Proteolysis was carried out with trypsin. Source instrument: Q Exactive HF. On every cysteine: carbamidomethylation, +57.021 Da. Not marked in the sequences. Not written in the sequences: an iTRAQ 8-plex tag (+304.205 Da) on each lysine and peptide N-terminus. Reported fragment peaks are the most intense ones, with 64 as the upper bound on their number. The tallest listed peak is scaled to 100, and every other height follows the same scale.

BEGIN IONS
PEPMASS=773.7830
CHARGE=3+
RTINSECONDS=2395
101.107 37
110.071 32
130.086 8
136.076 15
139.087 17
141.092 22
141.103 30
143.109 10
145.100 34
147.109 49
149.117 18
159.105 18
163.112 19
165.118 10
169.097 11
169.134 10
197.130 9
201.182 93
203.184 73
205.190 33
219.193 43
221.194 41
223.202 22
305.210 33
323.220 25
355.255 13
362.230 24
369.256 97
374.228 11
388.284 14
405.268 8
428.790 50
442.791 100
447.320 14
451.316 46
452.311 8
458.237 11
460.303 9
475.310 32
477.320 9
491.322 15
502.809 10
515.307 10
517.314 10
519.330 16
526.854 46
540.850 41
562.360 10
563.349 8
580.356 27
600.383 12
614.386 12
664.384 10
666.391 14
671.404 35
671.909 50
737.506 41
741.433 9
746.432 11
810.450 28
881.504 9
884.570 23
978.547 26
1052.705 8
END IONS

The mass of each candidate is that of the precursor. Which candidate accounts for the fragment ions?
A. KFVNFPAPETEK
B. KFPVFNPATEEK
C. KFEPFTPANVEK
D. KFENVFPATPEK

KFPVFNPATEEK, listed as B.

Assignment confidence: 0.99
Peak identities: y1 (451.32); y2 (580.36); y4 (810.45); y6 (978.55); b1 (737.51); b1^2 (369.26); b2 (884.57); b2^2 (442.79); b3^2 (491.32); b4^2 (540.85); b5^2 (614.39); b6^2 (671.40); b8-18^2 (746.43); internal PVFN (458.24); cleaved tag (305.21); b6^2+i (671.91)